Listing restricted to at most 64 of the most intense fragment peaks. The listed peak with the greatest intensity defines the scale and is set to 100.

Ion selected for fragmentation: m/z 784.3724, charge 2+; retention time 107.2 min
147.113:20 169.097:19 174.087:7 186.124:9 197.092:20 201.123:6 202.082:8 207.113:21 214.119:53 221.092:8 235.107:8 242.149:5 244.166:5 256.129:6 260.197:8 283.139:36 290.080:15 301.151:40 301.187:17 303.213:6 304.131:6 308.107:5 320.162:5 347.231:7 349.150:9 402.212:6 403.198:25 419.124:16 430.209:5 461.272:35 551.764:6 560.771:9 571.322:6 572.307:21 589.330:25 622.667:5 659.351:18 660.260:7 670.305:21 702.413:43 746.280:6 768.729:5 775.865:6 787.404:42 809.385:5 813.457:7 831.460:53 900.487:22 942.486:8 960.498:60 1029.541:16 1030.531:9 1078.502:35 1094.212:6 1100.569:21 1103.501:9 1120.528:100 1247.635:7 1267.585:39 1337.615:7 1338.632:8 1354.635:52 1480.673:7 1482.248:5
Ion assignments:
* 147.113 = y1 +K
* 260.197 = y2 +L
* 347.231 = y3 +S
* 461.272 = y4 +N
* 589.330 = y5 +Q
* 702.413 = y6 +L
* 831.460 = y7 +E
* 960.498 = y8 +E
* 1120.528 = y9 +C[Carbamidomethyl]
* 560.771 = y9 2+
* 1267.585 = y10 +F
* 1354.635 = y11 +S
* 214.119 = b2 +VN
* 301.151 = b3 +S
* 571.322 = y5-H2O
* 572.307 = y5-NH3
* 813.457 = y7-H2O
* 942.486 = y8-H2O
* 1103.501 = y9-NH3
* 551.764 = y9-H2O 2+
* 1337.615 = y11-NH3
* 197.092 = b2-NH3
* 283.139 = b3-H2O
* 430.209 = b4-H2O
* 186.124 = a2
* 775.865 = parent-NH3 2+
* 174.087 = int NS-CO
* 201.123 = int SL
* 202.082 = int NS
* 207.113 = int SF-CO
* 235.107 = int SF
* 242.149 = int LQ
* 290.080 = int C[Carbamidomethyl]E
* 308.107 = int FC[Carbamidomethyl]
* 349.150 = int NSF
* 419.124 = int C[Carbamidomethyl]EE
Peptide matches:
* VNSFC[Carbamidomethyl]EELQNSLK [firm]
Formula: C66H106N18O24S
Calculated mass: 1566.7348 Da
Matched intensity: 69%
Cleavages seen: 11 of 12
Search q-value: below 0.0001
Precursor neutral mass: 1566.730 Da
Order not shown by the fragments: V1-N2

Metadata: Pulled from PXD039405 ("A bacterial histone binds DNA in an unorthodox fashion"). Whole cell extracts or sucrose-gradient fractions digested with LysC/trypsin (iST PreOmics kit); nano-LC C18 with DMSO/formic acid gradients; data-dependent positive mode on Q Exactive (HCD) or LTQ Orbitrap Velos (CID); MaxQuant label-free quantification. The sample: organism: Bdellovibrio bacteriovorus; material: cells; extract: whole cell extract; method: Q Exactive, HCD, 120 min gradient. Digestion enzyme: trypsin. MS2 fragmentation method: HCD.